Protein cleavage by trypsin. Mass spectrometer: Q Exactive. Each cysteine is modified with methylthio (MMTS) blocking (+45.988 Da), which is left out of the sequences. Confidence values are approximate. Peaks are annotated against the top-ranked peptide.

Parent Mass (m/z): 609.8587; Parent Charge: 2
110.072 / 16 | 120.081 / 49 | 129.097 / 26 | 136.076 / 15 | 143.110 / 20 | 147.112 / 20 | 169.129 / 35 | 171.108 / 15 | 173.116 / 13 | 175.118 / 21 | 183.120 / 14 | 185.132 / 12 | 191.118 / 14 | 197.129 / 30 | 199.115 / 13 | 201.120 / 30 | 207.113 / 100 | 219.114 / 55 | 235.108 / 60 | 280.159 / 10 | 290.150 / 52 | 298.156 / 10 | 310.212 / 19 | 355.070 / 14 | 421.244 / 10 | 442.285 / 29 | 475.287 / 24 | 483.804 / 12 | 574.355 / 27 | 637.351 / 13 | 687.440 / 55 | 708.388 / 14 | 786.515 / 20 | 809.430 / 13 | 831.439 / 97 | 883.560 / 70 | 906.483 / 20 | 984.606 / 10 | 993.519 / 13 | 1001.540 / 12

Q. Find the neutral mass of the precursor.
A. With 1.00728 as the proton mass, (m/z − 1.00728) × 2 = 1217.703 Da.

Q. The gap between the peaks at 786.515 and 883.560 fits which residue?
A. They sit 97.045 apart, and that matches proline (P) (residue mass 97.053).

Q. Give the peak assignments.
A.
147.11	y1
475.29	y5
574.36	y6
687.44	y7
786.52	y8
883.56	y9
442.29	y9(2+)
984.61	y10
235.11	b2
483.80	y10-H2O(2+)
207.11	a2
197.13	internal PV
310.21	internal PVL
120.08	immonium F

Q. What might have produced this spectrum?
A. SFTPVLVGSALK - confident

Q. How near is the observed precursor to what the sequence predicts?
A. m/z (calc) = 609.8583; error = +0.7 ppm.

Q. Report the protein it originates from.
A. Elongation factor G, mitochondrial (GFM1, F1P0J0), residues 279 to 290.

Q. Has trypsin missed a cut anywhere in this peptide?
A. None were missed.

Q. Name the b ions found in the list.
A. b2.